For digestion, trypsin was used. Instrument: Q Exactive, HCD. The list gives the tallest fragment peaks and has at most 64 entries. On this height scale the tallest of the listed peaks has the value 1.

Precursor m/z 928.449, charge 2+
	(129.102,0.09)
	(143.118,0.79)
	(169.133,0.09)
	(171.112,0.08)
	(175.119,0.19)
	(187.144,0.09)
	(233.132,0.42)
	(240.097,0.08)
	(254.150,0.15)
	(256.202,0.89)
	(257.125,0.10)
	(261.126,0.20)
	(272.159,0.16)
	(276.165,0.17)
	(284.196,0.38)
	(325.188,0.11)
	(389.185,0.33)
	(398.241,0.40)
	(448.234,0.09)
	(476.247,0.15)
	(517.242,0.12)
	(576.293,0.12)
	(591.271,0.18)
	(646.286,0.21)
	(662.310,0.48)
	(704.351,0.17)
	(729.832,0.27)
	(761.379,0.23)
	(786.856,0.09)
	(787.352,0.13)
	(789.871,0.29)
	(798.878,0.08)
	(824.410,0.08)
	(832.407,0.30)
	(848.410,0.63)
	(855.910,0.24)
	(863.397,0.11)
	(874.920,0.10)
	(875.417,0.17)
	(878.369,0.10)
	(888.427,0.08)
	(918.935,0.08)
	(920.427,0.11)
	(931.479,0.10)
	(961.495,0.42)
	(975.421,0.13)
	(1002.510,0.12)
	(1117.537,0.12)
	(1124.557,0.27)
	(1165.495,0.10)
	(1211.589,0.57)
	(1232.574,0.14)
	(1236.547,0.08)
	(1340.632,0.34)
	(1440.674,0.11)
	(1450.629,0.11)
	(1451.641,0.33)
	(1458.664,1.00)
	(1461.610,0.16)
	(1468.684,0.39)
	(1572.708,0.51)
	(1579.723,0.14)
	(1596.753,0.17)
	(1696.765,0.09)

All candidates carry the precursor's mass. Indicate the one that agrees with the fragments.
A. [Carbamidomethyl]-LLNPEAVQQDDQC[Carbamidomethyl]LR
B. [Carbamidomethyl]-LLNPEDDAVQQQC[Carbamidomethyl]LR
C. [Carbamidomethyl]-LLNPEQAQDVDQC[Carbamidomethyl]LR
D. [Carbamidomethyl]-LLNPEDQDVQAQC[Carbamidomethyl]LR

Choice B, [Carbamidomethyl]-LLNPEDDAVQQQC[Carbamidomethyl]LR.

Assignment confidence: good, 90%
Peak annotations:
a(1) 143.118
b(1) 171.112
y(1) 175.119
a(2) 256.202
b(2) 284.196
internal-LNP 325.188
b(3) 398.241
y(3) 448.234
y(4) 576.293
y(5) 704.351
y(12)^2+ 729.832
y(13)^2+ 786.856
y(13)^2+ iso1 787.352
y(6) 832.407
y(7) 931.479
y(8) 1002.510
y(9) 1117.537
y(10) 1232.574
y(12) 1458.664
y(13) 1572.708